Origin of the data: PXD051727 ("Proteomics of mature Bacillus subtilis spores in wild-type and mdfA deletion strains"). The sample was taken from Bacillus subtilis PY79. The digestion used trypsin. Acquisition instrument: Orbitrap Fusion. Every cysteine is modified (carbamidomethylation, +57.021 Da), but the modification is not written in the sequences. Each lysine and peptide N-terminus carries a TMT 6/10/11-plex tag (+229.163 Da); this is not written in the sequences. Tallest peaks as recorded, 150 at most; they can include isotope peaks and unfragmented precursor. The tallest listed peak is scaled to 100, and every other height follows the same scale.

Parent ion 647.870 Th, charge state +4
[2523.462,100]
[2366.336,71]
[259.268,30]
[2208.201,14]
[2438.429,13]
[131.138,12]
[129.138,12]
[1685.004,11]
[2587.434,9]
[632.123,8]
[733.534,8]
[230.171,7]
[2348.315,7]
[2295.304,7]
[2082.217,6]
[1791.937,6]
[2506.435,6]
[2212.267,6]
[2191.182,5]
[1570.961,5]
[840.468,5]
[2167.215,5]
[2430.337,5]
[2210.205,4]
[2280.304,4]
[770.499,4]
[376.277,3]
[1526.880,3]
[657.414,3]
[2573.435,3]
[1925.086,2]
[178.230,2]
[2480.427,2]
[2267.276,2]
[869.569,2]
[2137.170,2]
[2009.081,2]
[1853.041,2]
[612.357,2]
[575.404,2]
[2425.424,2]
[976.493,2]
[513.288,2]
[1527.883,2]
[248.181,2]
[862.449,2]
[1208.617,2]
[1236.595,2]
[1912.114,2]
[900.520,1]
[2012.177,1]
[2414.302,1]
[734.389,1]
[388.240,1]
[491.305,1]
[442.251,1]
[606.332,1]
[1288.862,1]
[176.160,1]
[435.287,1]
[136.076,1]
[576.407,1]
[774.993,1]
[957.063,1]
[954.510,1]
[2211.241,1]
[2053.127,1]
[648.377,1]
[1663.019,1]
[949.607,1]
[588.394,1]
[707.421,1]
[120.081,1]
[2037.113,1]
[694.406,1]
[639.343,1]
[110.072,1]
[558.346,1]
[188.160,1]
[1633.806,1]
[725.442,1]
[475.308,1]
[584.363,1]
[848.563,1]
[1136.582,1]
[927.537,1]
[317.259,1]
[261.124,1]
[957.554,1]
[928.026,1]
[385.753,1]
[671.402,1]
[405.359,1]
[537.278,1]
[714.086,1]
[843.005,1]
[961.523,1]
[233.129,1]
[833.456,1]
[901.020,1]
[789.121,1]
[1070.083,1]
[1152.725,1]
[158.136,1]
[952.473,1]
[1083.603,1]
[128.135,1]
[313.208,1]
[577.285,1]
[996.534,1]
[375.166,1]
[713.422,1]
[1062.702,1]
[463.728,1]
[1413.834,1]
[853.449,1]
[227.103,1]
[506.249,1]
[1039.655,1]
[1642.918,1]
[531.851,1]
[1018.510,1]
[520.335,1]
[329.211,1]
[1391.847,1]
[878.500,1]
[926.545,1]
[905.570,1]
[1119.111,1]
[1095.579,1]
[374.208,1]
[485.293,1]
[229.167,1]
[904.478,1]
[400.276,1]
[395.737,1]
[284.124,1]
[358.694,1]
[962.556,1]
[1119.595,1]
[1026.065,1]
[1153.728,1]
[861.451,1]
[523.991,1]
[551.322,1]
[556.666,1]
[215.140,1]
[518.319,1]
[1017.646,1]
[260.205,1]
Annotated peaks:
128.14  tag reporter
129.14  tag reporter
131.14  tag reporter
136.08  Imm-Y
230.17  whole tag
376.28  y_1
442.25  b_2-CH4SO
475.31  y_4^2
506.25  b_2
513.29  b_3-CH4SO
531.85  y_5^2
577.29  b_3
588.39  y_6^2
612.36  b_4-CH4SO
671.40  y_13^3
725.44  b_5-CH4SO
733.53  y_2
774.99  y_9^2
848.56  y_3
862.45  b_6-CH4SO
900.52  y_11^2
901.02  y_11^2 13C
949.61  y_4
957.06  y_12^2
976.49  b_7-CH4SO
1062.70  y_5
1288.86  y_7
1663.02  y_10
1791.94  b_14-CH4SO
2012.18  y_13
2212.27  y_15
Peptide: M[Oxidation]EAVLDNPYILITDKK + a sodium ion in place of a proton (+21.982 Da) (site open) - 0.40
Neutral mass: 2587.451 Da